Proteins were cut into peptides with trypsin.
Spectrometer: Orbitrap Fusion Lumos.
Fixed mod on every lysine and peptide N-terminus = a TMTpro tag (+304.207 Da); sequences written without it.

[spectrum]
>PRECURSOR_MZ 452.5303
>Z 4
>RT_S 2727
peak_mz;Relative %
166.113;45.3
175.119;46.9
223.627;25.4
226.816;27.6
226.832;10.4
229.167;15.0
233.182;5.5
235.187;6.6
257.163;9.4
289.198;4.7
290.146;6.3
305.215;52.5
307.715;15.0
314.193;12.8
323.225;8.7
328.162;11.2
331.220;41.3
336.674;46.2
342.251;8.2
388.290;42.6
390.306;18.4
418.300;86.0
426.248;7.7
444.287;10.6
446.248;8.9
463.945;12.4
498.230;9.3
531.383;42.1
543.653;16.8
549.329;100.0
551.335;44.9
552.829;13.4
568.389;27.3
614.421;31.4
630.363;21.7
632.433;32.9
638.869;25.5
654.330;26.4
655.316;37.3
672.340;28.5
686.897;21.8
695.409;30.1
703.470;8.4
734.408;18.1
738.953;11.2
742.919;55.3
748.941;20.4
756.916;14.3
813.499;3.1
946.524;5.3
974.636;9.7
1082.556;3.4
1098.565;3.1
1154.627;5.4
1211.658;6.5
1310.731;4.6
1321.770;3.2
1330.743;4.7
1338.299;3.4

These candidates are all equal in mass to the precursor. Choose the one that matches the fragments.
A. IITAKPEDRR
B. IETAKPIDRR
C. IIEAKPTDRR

A (IITAKPEDRR). The number of matched b and y ions is 18 for A, 9 for B and 12 for C.

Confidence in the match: near certain
Explained peaks: 166.113 is y2^2 | 175.119 is y1 | 223.627 is y3^2 | 305.215 is tag ion | 314.193 is y2-NH3 | 328.162 is y5-NH3^2 | 331.220 is y2 | 336.674 is y5^2 | 390.306 is a1 | 418.300 is b1 | 426.248 is y8^3 | 446.248 is y3 | 463.945 is y9^3 | 498.230 is int(PEDR) | 531.383 is b2 | 552.829 is y6^2 | 568.389 is b5^2 | 614.421 is b3-H2O | 630.363 is y8-NH3^2 | 632.433 is b3 | 638.869 is y8^2 | 654.330 is y5-H2O | 655.316 is y5-NH3 | 672.340 is y5 | 686.897 is y9-NH3^2 | 695.409 is y9^2 | 703.470 is b4 | 738.953 is b8^2